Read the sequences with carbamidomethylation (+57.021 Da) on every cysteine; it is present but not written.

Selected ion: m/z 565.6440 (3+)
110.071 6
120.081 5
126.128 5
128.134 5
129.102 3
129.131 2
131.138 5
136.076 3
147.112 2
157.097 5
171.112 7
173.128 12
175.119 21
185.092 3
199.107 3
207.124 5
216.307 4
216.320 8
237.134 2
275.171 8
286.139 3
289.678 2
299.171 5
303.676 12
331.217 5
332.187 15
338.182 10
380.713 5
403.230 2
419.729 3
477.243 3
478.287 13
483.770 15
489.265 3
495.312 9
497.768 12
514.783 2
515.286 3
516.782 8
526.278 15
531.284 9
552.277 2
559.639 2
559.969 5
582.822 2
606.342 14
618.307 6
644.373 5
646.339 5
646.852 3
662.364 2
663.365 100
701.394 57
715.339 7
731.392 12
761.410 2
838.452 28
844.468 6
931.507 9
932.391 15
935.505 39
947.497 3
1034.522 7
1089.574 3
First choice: TKTFQGPPHGIQVER
Assignment confidence: fairly confident, 90%
Formula: C75H119N23O22; Precursor mass error: +11.9 ppm; Intensity explained: 33%; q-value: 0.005; Cleavage: one end was not made by the enzyme; Order not fixed by the main ion series: T1-Q5, V13-E14
Fragment matches:
701.39	y6
935.51	y8
838.45	y7
175.12	y1
531.28	y4
516.78	y9^2
110.07	imm. H
299.17	int GIQ
157.10	b3-H2O^2
644.37	y5
120.08	imm. F
1089.57	y10
419.73	y7^2
403.23	y3
559.64	p-H2O^3

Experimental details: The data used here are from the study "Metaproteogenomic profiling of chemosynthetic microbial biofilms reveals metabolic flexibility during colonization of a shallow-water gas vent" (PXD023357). Sample conditions: organism: microbial mat metagenome (Epsilon- and Gammaproteobacteria); material: filamentous microbial biofilm; setting: shallow-water marine gas vent, about 3 m depth; extract: total protein, Laemmli buffer and urea, in-gel trypsin digest; method: label-free nanoLC-MS/MS, C18, Q Exactive HF, data-dependent acquisition. Protease: trypsin.